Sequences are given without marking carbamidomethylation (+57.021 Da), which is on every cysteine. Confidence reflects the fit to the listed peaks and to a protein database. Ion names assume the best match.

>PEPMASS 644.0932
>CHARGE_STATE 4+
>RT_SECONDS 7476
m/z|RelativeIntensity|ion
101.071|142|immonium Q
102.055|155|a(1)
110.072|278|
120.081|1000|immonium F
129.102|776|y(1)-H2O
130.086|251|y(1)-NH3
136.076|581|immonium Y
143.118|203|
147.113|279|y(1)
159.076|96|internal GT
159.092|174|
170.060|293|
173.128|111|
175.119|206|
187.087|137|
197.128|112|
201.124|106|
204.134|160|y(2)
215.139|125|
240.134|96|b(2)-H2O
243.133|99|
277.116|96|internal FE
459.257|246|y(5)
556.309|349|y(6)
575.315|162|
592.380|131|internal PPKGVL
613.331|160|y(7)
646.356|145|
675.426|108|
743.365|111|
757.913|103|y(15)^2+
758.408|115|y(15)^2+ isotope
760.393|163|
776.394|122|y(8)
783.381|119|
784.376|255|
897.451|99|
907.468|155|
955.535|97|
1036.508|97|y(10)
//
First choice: EKFENLGIQPPKGVLM(ox)YGPPGTGK
Conf.: 90%
Monoisotopic mass: 2572.3359 Da
Explained intensity: 60%
Bond coverage: 8 of 23
Measured neutral mass: 2572.344 Da
Stretches of unproven order: E1-Q9, P10-V14, L15-M16, P20-T22

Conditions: Source species: Homo sapiens. Proteins were subjected to digestion with trypsin. These are HCD spectra.